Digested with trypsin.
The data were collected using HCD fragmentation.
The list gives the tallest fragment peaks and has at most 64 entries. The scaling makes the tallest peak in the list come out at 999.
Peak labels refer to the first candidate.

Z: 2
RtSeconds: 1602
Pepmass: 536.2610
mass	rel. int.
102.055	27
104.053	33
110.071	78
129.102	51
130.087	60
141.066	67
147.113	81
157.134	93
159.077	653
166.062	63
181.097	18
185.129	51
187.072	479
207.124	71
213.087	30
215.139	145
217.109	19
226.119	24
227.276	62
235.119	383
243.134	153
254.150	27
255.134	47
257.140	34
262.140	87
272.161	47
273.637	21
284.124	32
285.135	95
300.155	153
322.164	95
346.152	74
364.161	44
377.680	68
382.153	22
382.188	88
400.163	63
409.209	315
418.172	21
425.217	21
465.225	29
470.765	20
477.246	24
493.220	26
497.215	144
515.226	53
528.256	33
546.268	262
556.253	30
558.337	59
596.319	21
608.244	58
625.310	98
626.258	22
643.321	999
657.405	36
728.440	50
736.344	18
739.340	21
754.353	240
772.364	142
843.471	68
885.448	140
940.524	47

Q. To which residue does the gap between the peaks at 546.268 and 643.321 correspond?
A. Observed 97.053, residue mass 97.053, matched to proline (P).

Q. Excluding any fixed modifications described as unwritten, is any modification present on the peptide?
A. Negative.

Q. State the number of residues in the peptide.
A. 9 residues in total.

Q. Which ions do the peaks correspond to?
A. {"y1 +K": 147.113, "y2 +D": 262.140, "y3 +F": 409.209, "y4 +H": 546.268, "y4++": 273.637, "y5 +P": 643.321, "y5++": 322.164, "y6 +E": 772.364, "y7 +L": 885.448, "b2 +DA": 187.072, "b3 +L": 300.155, "y1-H2O": 129.102, "y1-NH3": 130.087, "y4-H2O": 528.256, "y5-H2O": 625.310, "y6-H2O": 754.353, "y6-H2O++": 377.680, "a2": 159.077, "a3": 272.161, "internal AL-CO": 157.134, "internal AL": 185.129, "internal PH-CO": 207.124, "internal LE-CO": 215.139, "internal PH": 235.119, "internal LE": 243.134, "internal HF-CO": 257.140, "internal HF": 285.135, "internal EPH-H2O": 346.152, "internal EPH": 364.161, "internal PHF": 382.188, "internal HFD": 400.163, "internal LEPH": 477.246, "internal PHFD": 497.215, "imm. E": 102.055, "imm. H": 110.071}

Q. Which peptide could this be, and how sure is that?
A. DALEPHFDK 99%

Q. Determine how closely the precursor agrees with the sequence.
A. m/z (calc) = 536.2589; error = +3.9 ppm.